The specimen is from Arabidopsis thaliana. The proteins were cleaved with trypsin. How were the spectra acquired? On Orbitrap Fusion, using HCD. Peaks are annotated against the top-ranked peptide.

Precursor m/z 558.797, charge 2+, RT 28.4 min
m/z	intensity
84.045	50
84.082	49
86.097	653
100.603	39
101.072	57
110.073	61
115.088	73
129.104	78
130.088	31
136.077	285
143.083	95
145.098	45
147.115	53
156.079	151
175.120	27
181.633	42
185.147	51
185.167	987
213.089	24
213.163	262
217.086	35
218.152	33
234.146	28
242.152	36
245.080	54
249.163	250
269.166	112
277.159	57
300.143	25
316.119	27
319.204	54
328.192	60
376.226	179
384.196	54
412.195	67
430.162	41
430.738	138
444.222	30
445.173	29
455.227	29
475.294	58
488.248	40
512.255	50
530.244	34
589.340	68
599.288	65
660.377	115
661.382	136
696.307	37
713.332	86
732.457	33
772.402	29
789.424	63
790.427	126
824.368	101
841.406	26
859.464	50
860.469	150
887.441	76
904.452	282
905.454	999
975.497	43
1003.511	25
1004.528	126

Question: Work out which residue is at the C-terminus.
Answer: Lysine (K).

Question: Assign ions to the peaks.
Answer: 147.115 y1; 218.152 y2; 319.204 y3; 376.226 y4; 475.294 y5; 589.340 y6; 660.377 y7; 789.424 y8; 904.452 y9; 1003.511 y10; 213.163 b2; 328.192 b3; 129.104 y1-H2O; 130.088 y1-NH3; 772.402 y8-NH3; 444.222 y9-NH3++; 185.167 a2; 217.086 int DE-CO; 245.080 int DE; 316.119 int DEA; 430.162 int DEAN; 84.045 imm. E-H2O; 84.082 imm. K-NH3; 86.097 imm. L/I

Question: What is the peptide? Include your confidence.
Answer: LVDEANVGTAK
ID confidence: 99%